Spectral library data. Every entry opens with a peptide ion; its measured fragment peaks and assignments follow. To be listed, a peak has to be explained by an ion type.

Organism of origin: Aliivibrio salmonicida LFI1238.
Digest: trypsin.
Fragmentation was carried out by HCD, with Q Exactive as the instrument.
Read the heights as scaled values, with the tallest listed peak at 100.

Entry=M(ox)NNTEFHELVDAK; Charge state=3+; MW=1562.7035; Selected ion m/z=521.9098
#Peak m/z,height,Annotation
218.15,100,y2
129.10,66,y1-H2O
110.07,43,imm. H
147.11,42,y1
130.09,24,y1-NH3
120.08,19,imm. F
674.37,16,y6
333.18,14,y3
198.09,14,b2-CH4SO
200.14,13,y2-H2O
201.12,12,y2-NH3
545.33,10,y5
262.09,10,b2
811.43,10,y7
432.24,8,y4
414.18,8,internal-EFH
245.06,7,b2-NH3
Posterior probability: 99%

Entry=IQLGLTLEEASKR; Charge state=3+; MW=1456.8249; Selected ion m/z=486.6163
#Peak m/z,height,Annotation
175.12,100,y1
242.15,60,b2
719.37,60,y6
933.50,37,y8
832.45,33,y7
590.32,33,y5
102.06,32,imm. E
225.12,31,b2-NH3
101.07,29,imm. Q
467.25,28,y8++
461.28,27,y4
608.85,23,y11++
552.31,22,y10++
214.15,17,a2
158.09,15,y1-NH3
272.16,15,internal-GLT
Posterior probability: 99%

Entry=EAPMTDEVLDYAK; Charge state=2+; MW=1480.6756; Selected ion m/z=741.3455
#Peak m/z,height,Annotation
201.11,100,internal-PM-CO
1053.51,68,y9
129.10,68,y1-H2O
229.10,60,internal-PM
147.11,51,y1
173.09,38,a2
280.13,36,b3-H2O
641.31,35,y11++
381.21,35,y3
136.08,33,imm. Y
130.09,27,y1-NH3
632.30,27,y11-H2O++
218.15,27,y2
496.24,26,y4
1184.55,26,y10
952.46,26,y8
330.15,23,internal-PMT
609.32,22,y5
201.09,21,b2
445.17,19,internal-PMTD
183.08,16,b2-H2O
102.06,16,a1
837.43,14,y7
708.39,13,y6
574.22,12,internal-PMTDE
Posterior probability: 99%

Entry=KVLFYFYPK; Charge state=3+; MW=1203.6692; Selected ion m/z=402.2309
#Peak m/z,height,Annotation
136.08,100,imm. Y
120.08,74,imm. F
244.17,52,y2
84.08,51,imm. K-NH3
129.10,18,y1-H2O
147.11,14,y1
226.16,10,y2-H2O
86.10,9,imm. L/I
407.23,9,y3
488.32,8,b4
283.14,8,internal-FY-CO
554.30,7,y4
341.25,6,b3
130.09,6,y1-NH3
101.11,4,a1
323.24,4,b3-H2O
311.14,3,internal-FY
460.33,3,a4
200.18,3,a2
261.16,2,internal-LF
470.31,2,b4-H2O
233.13,2,internal-YP-CO
651.39,2,b5
210.16,2,b2-H2O
261.12,2,internal-YP
211.14,2,b2-NH3
324.23,2,b3-NH3
717.36,2,y5
213.16,1,internal-VL
424.22,1,internal-LFY
233.16,1,internal-LF-CO
Posterior probability: 99%

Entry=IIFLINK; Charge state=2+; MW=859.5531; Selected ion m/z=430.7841
#Peak m/z,height,Annotation
86.10,100,imm. L/I
199.18,31,a2
261.16,15,y2
120.08,9,imm. F
129.10,8,y1-H2O
374.24,7,b3
227.18,6,b2
634.39,5,y5
147.11,4,y1
84.08,3,imm. K-NH3
244.13,3,y2-NH3
228.13,2,internal-IN
487.32,2,b4
200.14,2,internal-IN-CO
130.09,1,y1-NH3
243.14,1,y2-H2O
Posterior probability: 99%